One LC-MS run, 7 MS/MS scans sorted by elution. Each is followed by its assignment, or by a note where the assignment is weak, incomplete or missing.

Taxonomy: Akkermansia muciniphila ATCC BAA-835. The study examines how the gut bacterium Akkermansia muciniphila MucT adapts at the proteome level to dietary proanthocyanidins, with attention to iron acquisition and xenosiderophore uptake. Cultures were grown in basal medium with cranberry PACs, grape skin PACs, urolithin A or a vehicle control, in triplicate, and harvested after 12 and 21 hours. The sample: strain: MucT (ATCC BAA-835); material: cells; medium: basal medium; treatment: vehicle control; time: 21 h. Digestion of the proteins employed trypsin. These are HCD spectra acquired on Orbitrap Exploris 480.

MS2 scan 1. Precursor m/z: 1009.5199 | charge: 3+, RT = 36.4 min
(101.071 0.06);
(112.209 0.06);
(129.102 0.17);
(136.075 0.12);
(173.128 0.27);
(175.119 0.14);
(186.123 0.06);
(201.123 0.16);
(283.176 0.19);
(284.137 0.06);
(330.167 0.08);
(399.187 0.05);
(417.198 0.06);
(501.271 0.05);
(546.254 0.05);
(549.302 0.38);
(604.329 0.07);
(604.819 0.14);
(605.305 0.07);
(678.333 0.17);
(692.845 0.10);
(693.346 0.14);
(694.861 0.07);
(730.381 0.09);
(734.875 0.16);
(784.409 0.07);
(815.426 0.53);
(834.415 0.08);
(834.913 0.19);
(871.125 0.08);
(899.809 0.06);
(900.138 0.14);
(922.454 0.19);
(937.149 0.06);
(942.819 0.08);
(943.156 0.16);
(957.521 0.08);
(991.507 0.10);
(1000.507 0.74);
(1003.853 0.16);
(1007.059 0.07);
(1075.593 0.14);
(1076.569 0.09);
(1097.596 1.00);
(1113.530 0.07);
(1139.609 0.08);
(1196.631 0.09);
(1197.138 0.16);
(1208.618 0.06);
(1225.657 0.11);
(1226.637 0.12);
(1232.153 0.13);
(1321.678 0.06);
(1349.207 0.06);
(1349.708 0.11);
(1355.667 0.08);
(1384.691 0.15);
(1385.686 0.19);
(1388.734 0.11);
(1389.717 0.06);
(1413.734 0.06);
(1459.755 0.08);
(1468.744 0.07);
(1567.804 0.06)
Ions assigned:
* 175.119 = y1+
* 815.426 = y7+
* 1097.596 = y10+
* 549.302 = y10++
* 1225.657 = y11+
* 694.861 = y12++
* 1459.755 = y13+
* 730.381 = y13++
* 957.521 = y17++
* 1007.059 = y18++
* 1075.593 = y19++
* 1139.609 = y20++
* 1196.631 = y21++
* 1232.153 = y22++
* 1349.207 = y24++
* 899.809 = y24+++
* 1413.734 = y25++
* 942.819 = y25+++
* 201.123 = b2+
* 330.167 = b3+
* 417.198 = b4+
* 1113.530 = b10+
* 1355.667 = b12+
* 678.333 = b12++
* 1468.744 = b13+
* 734.875 = b13++
* 1567.804 = b14+
* 784.409 = b14++
* 604.329 = y11-H2O++
* 604.819 = y11-NH3++
* 399.187 = b4-H2O+
* 546.254 = b5-H2O+
* 1208.618 = b11-H2O+
* 605.305 = b11-NH3++
* 173.128 = a2+
* 1003.853 = precursor-NH3+++
* 186.123 = internal GK
* 283.176 = internal PGK
* 101.071 = imm(Q)
* 136.075 = imm(Y)
* 900.138 = y24+++ iso1
* 943.156 = y25+++ iso1
* 1197.138 = y21++ iso1
* 1349.708 = y24++ iso1
Candidate sequences:
- SIESFANQHVLELVAYQPGKPIEETAR - 90%

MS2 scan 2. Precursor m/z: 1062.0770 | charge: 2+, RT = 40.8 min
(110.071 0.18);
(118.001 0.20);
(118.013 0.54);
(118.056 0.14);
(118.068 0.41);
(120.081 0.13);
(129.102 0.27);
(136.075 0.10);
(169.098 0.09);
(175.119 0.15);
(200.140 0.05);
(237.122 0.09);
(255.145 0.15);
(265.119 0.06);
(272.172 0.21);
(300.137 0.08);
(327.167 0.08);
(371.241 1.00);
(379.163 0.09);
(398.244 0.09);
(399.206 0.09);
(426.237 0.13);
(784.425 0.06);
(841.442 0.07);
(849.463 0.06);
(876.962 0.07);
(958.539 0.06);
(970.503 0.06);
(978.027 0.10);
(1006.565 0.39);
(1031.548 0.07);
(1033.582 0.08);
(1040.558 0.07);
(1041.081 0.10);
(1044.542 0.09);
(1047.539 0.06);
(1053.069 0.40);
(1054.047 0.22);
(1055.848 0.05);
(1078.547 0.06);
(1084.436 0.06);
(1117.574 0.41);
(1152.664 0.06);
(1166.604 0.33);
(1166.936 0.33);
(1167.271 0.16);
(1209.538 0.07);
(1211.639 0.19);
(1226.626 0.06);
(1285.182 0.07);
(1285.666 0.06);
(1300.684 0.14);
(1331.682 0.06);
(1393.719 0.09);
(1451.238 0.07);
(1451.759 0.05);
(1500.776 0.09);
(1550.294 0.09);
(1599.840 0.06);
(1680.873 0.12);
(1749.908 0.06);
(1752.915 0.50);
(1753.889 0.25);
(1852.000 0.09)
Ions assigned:
* 175.119 = y1+
* 272.172 = y2+
* 371.241 = y3+
* 970.503 = y9+
* 1117.574 = y10+
* 1331.682 = y12+
* 849.463 = y15++
* 978.027 = y18++
* 169.098 = b2+
* 327.167 = b4+
* 426.237 = b5+
* 1006.565 = b10+
* 1752.915 = b17+
* 876.962 = b17++
* 1852.000 = b18+
* 255.145 = y2-NH3+
* 1680.873 = y15-NH3+
* 398.244 = a5+
* 1053.069 = precursor-H2O++
* 120.081 = imm(F)
Candidate sequences:
- APSAVPLRVDFAGGWLDVPR - 90%

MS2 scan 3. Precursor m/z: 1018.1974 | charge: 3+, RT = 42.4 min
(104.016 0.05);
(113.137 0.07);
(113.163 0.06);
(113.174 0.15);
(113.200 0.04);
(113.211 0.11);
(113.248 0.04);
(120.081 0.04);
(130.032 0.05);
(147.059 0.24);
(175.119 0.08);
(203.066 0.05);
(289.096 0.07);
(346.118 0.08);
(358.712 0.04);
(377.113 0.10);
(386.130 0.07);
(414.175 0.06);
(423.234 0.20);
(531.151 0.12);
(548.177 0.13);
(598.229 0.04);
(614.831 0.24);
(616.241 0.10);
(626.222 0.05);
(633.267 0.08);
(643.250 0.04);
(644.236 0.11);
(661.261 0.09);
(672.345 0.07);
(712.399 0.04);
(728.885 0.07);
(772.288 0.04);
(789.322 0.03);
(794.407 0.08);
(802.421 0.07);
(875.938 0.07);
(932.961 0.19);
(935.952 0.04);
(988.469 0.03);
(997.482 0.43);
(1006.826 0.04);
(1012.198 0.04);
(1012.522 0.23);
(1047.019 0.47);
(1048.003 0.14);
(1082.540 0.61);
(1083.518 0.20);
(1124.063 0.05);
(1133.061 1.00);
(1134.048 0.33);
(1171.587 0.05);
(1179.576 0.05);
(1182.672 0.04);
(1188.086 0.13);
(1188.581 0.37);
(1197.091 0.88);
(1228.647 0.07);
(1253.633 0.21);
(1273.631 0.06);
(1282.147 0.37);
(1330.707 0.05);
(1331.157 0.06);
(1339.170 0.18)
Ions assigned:
* 175.119 = y1+
* 358.712 = y7++
* 423.234 = y8++
* 935.952 = y16++
* 712.399 = b6+
* 1048.003 = y18-NH3++
* 1012.198 = precursor-H2O+++
* 1012.522 = precursor-NH3+++
* 120.081 = imm(F)
Candidate sequences:
- IAREIEKTLQPWMSVFYDETGAVGRR - 60%

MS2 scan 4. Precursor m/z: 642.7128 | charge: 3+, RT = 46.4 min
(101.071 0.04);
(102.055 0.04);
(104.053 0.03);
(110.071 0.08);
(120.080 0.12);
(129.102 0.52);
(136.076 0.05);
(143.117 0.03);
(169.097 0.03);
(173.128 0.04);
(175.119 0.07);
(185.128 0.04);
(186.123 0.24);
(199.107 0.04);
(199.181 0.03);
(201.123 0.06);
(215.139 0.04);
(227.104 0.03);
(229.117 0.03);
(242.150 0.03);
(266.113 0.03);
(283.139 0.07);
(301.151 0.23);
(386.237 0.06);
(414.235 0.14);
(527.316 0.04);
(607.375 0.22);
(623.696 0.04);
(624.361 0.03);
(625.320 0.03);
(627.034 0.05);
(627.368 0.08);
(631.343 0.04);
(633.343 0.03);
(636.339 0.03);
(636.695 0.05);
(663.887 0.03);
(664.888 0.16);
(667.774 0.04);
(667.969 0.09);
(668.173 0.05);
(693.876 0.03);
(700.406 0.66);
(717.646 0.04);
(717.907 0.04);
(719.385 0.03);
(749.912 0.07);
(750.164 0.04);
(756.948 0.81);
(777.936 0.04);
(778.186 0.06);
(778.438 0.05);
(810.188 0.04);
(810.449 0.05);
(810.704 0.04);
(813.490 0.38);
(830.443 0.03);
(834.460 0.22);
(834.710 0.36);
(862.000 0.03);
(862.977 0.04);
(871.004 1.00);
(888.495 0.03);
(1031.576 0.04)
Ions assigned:
* 175.119 = y1+
* 607.375 = y10++
* 664.888 = y11++
* 700.406 = y12++
* 756.948 = y13++
* 813.490 = y14++
* 871.004 = y15++
* 186.123 = b2+
* 301.151 = b3+
* 414.235 = b4+
* 527.316 = b5+
* 862.000 = y15-H2O++
* 169.097 = b2-NH3+
* 283.139 = b3-H2O+
* 199.107 = b4-NH3++
* 386.237 = a4+
* 185.128 = internal LA
* 201.123 = internal DI-CO
* 229.117 = internal DI
* 102.055 = imm(E)
* 120.080 = imm(F)
Candidate sequences:
- GKDILADVELLRLAFPR - 90%

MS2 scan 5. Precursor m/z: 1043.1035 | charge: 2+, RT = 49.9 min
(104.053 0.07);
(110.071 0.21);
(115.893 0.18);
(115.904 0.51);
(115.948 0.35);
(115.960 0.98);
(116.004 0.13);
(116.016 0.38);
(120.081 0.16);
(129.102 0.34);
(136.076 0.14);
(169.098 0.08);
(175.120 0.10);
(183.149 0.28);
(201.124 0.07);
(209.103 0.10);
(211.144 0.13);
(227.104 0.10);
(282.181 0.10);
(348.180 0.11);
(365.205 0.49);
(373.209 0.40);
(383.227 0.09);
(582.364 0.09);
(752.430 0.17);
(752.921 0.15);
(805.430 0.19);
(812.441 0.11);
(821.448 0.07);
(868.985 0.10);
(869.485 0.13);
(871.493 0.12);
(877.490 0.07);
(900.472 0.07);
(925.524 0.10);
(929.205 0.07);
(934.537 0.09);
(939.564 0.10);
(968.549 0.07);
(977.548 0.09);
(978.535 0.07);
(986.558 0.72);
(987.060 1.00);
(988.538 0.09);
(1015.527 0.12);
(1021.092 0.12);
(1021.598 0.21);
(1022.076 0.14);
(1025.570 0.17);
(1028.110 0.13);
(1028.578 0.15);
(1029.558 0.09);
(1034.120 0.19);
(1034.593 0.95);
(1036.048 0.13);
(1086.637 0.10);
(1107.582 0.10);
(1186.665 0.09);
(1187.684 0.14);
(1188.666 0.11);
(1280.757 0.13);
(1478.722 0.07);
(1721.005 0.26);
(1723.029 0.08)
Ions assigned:
* 582.364 = y5+
* 1280.757 = y12+
* 1721.005 = y16+
* 209.103 = b2+
* 365.205 = b3+
* 805.430 = b7+
* 752.430 = b14++
* 877.490 = b16++
* 977.548 = b18++
* 201.124 = y2-H2O+
* 348.180 = b3-NH3+
* 988.538 = b9-NH3+
* 812.441 = b15-NH3++
* 868.985 = b16-NH3++
* 925.524 = b17-NH3++
* 968.549 = b18-H2O++
* 1034.593 = precursor-NH3++
* 110.071 = imm(H)
* 869.485 = b16-NH3++ iso1
Candidate sequences:
- AHRPTLESIAASIRHLLSI - 90%

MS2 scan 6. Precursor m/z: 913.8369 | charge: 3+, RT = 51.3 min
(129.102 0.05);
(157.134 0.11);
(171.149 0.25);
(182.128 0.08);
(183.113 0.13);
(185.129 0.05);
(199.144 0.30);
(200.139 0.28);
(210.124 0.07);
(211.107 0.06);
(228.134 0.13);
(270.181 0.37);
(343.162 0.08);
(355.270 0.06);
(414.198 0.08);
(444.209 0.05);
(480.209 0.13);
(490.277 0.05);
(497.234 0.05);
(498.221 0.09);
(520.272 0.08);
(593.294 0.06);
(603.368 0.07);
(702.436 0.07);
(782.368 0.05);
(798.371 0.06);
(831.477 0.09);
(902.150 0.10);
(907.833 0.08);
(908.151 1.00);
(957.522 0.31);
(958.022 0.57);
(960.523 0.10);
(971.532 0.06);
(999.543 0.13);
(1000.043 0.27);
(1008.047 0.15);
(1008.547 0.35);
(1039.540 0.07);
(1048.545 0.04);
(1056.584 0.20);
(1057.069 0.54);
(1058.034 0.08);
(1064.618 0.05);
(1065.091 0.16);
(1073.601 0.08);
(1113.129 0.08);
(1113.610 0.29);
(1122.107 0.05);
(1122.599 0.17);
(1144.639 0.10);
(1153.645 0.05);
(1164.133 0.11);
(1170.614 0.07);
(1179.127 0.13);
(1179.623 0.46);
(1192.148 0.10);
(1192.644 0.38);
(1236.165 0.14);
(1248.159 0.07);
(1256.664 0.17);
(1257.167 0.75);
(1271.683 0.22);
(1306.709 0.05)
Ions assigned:
* 520.272 = y5+
* 798.371 = y7+
* 1039.540 = y9+
* 957.522 = y17++
* 1008.047 = y18++
* 1122.107 = y20++
* 1179.127 = y21++
* 199.144 = b2+
* 270.181 = b3+
* 129.102 = y1-H2O+
* 1271.683 = y11-H2O+
* 999.543 = y18-NH3++
* 1170.614 = y21-NH3++
* 171.149 = a2+
* 907.833 = precursor-H2O+++
* 908.151 = precursor-NH3+++
* 343.162 = internal IND
* 355.270 = internal LLK
* 414.198 = internal AIND
* 444.209 = internal NDLT
* 958.022 = y17++ iso1
* 1000.043 = y18-NH3++ iso1
* 1008.547 = y18++ iso1
Candidate sequences:
- VVAINDLTPIETIAHLLKYDSTQGK - 90%

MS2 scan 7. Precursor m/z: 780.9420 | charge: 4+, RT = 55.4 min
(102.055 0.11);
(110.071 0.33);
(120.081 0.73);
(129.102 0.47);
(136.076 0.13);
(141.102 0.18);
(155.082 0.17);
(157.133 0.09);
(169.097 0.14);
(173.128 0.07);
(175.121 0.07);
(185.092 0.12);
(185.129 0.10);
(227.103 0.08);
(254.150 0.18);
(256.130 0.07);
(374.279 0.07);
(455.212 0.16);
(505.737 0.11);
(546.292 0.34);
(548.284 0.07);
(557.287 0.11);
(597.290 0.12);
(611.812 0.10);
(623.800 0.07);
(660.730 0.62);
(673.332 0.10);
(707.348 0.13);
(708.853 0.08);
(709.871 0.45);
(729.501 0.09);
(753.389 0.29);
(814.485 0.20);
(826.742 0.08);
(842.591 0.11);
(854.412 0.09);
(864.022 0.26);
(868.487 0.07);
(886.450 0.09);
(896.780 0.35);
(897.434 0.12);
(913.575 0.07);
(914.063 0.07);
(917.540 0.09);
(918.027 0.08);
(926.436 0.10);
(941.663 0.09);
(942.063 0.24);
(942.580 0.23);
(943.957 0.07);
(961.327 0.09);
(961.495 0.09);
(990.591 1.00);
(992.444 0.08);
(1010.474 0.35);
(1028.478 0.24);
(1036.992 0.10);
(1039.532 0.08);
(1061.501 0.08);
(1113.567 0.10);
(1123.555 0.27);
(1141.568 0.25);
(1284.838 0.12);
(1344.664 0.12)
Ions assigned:
* 374.279 = y3+
* 729.501 = y6+
* 842.591 = y7+
* 941.663 = y8+
* 1284.838 = y11+
* 814.485 = y14++
* 864.022 = y15++
* 942.063 = y17++
* 990.591 = y18++
* 660.730 = y18+++
* 185.129 = b2+
* 707.348 = b7+
* 854.412 = b8+
* 1028.478 = b10+
* 1141.568 = b11+
* 129.102 = y1-H2O+
* 1010.474 = b10-H2O+
* 505.737 = b10-H2O++
* 1123.555 = b11-H2O+
* 157.133 = a2+
* 1113.567 = a11+
* 155.082 = internal PG
* 254.150 = internal PGV
* 597.290 = internal PGVVED
* 102.055 = imm(E)
* 110.071 = imm(H)
* 120.081 = imm(F)
Candidate sequences:
- IAGAQHEFSSLPGVVEDVTEIVLNLKKVK - 90%